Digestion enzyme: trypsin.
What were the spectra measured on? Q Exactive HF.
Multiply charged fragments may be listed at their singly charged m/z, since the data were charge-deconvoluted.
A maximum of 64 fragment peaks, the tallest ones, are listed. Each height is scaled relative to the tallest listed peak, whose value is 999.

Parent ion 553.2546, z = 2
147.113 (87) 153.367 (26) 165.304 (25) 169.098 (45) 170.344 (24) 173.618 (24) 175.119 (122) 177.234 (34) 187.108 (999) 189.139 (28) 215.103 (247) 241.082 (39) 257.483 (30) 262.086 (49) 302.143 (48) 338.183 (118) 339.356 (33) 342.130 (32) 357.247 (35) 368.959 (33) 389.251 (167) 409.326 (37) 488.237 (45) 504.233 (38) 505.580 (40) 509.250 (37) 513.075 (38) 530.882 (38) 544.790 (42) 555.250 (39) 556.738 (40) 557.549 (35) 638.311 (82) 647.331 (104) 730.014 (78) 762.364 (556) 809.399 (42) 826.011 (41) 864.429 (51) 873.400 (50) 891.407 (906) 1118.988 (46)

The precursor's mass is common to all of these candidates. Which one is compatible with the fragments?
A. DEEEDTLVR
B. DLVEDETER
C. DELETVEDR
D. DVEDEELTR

Candidate D. Count of matched b and y ions: 1 for A, 1 for B, 1 for C and 6 for D.

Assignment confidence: very strong, 99%
Peak labels: y1 +R = 175.119; y3 +LT = 389.251; y5 +EE = 647.331; y6 +D = 762.364; y7 +E = 891.407; b2 +DV = 215.103; y7-H2O = 873.400; a2 = 187.108